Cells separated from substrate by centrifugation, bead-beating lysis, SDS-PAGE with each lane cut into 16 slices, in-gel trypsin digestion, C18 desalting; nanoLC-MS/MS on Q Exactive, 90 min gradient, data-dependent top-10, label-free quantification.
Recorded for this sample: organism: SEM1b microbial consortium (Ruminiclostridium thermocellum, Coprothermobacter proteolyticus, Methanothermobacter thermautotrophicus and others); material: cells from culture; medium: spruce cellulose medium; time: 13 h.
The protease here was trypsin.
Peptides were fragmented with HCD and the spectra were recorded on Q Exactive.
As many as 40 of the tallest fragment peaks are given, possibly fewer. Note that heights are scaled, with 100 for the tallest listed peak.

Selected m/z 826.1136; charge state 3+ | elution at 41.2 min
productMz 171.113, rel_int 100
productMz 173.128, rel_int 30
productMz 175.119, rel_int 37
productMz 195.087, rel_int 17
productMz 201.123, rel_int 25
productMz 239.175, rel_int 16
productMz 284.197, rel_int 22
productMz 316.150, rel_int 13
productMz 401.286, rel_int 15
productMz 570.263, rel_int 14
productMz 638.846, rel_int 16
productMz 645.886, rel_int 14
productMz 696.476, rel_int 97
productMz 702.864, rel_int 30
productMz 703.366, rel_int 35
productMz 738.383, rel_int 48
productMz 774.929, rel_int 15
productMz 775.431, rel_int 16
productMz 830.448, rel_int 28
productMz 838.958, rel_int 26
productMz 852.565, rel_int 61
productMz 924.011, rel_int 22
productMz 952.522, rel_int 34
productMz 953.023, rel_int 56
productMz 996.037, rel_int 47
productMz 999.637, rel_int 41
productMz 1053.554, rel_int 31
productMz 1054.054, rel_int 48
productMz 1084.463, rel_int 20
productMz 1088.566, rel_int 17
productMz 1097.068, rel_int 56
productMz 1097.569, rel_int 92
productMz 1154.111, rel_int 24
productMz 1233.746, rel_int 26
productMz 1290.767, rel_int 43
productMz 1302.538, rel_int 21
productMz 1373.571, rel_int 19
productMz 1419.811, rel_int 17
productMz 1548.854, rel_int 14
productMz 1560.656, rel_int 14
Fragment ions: b2 171.113; int LS-CO 173.128; y1 175.119; int LS 201.123; b3 284.197; int LSD 316.150; y3 401.286; y12²⁺ 645.886; y6 696.476; y14²⁺ 774.929; y14²⁺+i 775.431; y15-NH3²⁺ 830.448; y15²⁺ 838.958; y8 852.565; y17²⁺ 924.011; y18²⁺ 952.522; y18²⁺+i 953.023; y19²⁺ 996.037; y9 999.637; y20²⁺ 1053.554; y20²⁺+i 1054.054; y21²⁺ 1097.068; y21²⁺+i 1097.569; y11 1233.746; y12 1290.767; y13 1419.811; y14 1548.854
Candidates, best first:
1. VALSDSGGIQEEGPHFGVPVVLLR (confidence 0.99)
Modified residues: none | Elemental formula: C111H178N30O34 | Monoisotopic mass: 2475.3122 Da | Matched intensity: 78% | From protein: UDP-N-acetylglucosamine 2-epimerase (non-hydrolyzing) (COPRO5265_0718, B5Y8G9) | Position in protein: 275-298 | Stretches of unproven order: V1-A2, G8-I9, P14-H15, G17-V18, P19-V21